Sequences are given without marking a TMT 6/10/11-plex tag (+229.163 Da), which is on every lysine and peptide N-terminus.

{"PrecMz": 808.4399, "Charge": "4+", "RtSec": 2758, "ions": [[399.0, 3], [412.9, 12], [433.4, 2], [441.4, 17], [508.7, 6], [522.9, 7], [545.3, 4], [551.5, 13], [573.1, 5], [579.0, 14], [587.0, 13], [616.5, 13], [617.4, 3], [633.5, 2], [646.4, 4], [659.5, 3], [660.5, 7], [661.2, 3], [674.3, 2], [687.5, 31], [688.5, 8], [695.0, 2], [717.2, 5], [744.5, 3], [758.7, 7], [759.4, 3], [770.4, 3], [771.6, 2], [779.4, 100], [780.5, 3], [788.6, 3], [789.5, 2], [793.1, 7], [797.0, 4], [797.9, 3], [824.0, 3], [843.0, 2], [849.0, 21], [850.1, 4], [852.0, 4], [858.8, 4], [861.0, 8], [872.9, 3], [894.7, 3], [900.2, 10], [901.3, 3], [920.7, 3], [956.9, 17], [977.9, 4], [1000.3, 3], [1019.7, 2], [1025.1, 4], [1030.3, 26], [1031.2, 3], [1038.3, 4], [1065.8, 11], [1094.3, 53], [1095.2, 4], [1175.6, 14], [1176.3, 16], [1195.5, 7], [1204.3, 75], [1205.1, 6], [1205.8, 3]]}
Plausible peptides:
1. APFAAHGYGAFLTLSILDRYYTPTISR (almost certain, 99%)
Chemical formula: C149[13C]4H229N36[15N]O40; Matched intensity: 56%; Bonds covered: 13 of 26; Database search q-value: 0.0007; Source protein: Proteasome subunit beta type-2 (PSMB2, P49721); Residues: 127-153; Protein's organism: Homo sapiens
Explained peaks: 1204.3: y21++, 1094.3: y19++, 687.5: b5+, 1030.3: y17++, 849.0: y22+++, 956.9: y16++, 441.4: b7++, 579.0: y9++, 1175.6: y20++, 551.5: b9++, 616.5: b4+, 587.0: b10++, 412.9: b6++, 1065.8: y18++, 900.2: y15++, 688.5: b5+ M+1, 545.3: b3+, 824.0: b14++, 617.4: b4+ M+1, 674.3: y6+

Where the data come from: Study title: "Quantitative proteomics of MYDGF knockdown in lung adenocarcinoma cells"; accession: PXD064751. The biological source of the sample is Homo sapiens. enzyme=trypsin. MS/MS on Orbitrap Fusion Lumos, fragmentation by CID. Low-resolution MS/MS; allow 0.5 m/z on fragment masses.